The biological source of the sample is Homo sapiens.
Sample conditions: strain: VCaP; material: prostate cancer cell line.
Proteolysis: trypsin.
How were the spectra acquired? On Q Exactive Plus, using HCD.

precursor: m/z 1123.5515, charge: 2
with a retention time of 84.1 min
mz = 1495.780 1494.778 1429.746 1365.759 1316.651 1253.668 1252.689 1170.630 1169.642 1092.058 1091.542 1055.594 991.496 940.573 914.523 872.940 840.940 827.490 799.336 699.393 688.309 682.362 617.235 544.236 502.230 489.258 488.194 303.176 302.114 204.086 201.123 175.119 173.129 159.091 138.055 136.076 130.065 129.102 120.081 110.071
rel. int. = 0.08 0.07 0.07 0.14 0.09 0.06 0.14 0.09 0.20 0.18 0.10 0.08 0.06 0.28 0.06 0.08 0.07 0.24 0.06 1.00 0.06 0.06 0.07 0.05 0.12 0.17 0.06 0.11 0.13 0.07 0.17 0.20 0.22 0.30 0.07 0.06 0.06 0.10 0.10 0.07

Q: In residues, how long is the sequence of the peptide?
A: 17 residues.

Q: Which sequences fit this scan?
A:
* TVWDWELM(ox)NDIKPIWQR (prob. 0.99)

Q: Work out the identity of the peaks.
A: imm W = 159.091 | a2 = 173.129 | y1 = 175.119 | b2 = 201.123 | internal-WD = 302.114 | y2 = 303.176 | internal-WDW = 488.194 | y3 = 489.258 | b4 = 502.230 | internal-DWEL = 544.236 | internal-WDWE = 617.235 | y5-17 = 682.362 | b5 = 688.309 | y5 = 699.393 | b6-18 = 799.336 | y6 = 827.490 | y13-64^2 = 840.940 | y13^2 = 872.940 | y7 = 940.573 | y8 = 1055.594 | y9 = 1169.642 | y11-64 = 1365.759 | y11 = 1429.746